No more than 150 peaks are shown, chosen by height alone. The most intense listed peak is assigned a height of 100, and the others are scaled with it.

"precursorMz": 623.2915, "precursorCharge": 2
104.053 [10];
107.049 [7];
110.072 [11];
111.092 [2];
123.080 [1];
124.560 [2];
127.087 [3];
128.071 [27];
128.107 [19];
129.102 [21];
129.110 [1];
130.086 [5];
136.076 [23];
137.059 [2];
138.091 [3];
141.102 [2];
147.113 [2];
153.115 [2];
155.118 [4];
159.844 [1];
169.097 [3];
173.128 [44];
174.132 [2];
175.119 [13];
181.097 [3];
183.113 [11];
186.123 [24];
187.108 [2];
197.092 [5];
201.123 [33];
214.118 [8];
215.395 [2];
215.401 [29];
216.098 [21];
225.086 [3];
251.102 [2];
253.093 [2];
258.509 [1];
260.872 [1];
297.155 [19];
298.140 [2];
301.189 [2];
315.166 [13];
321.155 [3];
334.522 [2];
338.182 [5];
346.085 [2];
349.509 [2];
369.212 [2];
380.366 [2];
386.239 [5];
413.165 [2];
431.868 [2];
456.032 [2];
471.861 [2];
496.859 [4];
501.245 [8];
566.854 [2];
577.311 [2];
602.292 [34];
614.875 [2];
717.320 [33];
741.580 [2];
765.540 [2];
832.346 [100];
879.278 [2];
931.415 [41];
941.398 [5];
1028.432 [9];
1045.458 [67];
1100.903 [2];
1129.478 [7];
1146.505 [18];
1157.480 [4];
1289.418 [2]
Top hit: VTNVDDTYYR
Confidence: 0.99
Other possibilities: -
Formula: C54H80N14O20
Calculated monoisotopic mass: 1244.5673 Da
Precursor mass error: +0.9 ppm
Explained intensity: 70%
Taxon: Synechocystis sp.
Precursor neutral mass: 1244.568 Da
Labelled peaks: imm(Y) = 136.076, a2 = 173.128, a2 13C = 174.132, y1 = 175.119, b2-H2O = 183.113, int NV-CO = 186.123, b2 = 201.123, int NV = 214.118, int TN = 216.098, b3-H2O = 297.155, b3-NH3 = 298.140, b3 = 315.166, y2-NH3 = 321.155, y2 = 338.182, y3 = 501.245, y4 = 602.292, y5 = 717.320, y6 = 832.346, y7 = 931.415, y8-NH3 = 1028.432, y8 = 1045.458, y9-NH3 = 1129.478, y9 = 1146.505

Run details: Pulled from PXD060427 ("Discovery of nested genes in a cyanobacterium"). Origin (species): Synechocystis sp. PCC 6803. The sample: strain: PCC 6803 wild type; material: cells; genotype: wild type carrying rhamnose-inducible FLAG-tagged protein plasmid; medium: CD medium, high-density cultivation; time: 24 h after rhamnose induction; extract: anti-FLAG co-immunoprecipitation eluate. The digesting enzyme was trypsin. The experiment used Q Exactive HF as its mass spectrometer. Peaks come from MaxQuant's processed lists, in which most multiply charged fragments are given as 1+.